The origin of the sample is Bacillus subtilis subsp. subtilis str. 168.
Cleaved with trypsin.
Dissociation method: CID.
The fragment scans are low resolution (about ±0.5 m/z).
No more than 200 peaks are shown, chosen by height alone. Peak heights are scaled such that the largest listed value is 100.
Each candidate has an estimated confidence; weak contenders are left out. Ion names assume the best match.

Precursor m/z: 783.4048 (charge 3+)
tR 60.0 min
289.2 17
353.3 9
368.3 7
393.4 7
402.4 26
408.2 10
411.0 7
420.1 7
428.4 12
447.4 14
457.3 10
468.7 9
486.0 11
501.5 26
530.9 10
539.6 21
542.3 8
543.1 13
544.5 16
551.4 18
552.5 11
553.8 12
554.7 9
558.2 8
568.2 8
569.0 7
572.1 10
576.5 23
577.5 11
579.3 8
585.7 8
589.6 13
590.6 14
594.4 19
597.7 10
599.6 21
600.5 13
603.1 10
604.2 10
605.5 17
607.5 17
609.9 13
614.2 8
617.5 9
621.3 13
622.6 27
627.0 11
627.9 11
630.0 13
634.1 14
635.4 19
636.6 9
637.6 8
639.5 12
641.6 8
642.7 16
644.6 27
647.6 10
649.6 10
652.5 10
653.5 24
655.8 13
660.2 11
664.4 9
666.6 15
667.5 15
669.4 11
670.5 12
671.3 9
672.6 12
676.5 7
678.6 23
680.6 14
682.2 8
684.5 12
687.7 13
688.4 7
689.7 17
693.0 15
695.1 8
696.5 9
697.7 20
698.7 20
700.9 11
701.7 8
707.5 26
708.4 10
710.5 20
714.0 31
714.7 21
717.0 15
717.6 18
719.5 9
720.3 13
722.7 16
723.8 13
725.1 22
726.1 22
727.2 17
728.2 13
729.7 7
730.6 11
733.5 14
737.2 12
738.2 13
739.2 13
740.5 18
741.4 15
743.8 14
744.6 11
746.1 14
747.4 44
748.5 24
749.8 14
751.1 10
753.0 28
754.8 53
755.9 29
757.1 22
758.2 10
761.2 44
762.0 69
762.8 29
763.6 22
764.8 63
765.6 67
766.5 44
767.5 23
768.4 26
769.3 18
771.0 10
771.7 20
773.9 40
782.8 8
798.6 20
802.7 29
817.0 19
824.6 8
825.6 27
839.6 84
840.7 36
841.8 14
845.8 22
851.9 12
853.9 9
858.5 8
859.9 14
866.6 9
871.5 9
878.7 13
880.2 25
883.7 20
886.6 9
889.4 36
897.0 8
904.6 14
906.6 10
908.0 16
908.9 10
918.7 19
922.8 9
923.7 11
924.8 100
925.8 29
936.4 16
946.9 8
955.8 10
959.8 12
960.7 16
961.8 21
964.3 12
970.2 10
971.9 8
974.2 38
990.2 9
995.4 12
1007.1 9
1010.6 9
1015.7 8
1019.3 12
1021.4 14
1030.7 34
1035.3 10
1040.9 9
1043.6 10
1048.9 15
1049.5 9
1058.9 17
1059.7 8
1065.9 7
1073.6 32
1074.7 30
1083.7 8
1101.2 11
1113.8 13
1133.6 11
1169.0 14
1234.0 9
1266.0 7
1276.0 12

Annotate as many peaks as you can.
b18^2 at 924.8 | y16^2 at 839.6 | y14^2 at 754.8 | b19^2 at 974.2 | y17^2 at 889.4 | b20^2 at 1030.7 | y10 at 1073.6 | y4 at 402.4 | y5 at 501.5 | y3 at 289.2 | b14^2 at 695.1

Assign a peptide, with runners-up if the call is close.
SINIGSVIGEGTM(+15.99)IDMNVVLGGR (0.98)

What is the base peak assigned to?
The peak at m/z 924.8 comes from b18^2, that is, the first 18 residues (SINIGSVIGEGTMIDMNV), charge 2+.